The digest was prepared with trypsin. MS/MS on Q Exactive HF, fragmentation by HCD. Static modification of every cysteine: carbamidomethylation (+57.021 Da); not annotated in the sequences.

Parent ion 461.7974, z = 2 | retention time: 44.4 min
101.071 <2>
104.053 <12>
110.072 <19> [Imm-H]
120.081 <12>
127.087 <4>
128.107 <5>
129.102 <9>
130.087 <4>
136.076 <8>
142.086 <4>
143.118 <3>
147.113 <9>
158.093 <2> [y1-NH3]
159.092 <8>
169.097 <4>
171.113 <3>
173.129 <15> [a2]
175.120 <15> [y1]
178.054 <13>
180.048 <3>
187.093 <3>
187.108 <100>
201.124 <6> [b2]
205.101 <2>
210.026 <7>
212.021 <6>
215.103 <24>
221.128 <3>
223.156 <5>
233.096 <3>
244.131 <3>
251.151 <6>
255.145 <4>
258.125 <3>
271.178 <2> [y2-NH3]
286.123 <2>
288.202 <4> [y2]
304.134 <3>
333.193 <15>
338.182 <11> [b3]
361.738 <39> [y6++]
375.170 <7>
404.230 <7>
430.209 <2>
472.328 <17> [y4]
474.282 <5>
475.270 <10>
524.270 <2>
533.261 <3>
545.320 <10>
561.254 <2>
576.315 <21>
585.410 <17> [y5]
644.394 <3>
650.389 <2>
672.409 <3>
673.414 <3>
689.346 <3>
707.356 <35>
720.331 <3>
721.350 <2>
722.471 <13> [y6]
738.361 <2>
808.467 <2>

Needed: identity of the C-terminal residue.
It is arginine (R).

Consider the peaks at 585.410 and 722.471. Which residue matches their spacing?
The gap equals 137.061 and corresponds to histidine (H), which has a residue mass of 137.059.

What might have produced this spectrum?
TVHIALLR (0.99)

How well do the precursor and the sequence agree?
Calculated m/z 461.7953 implies an error of +4.6 ppm.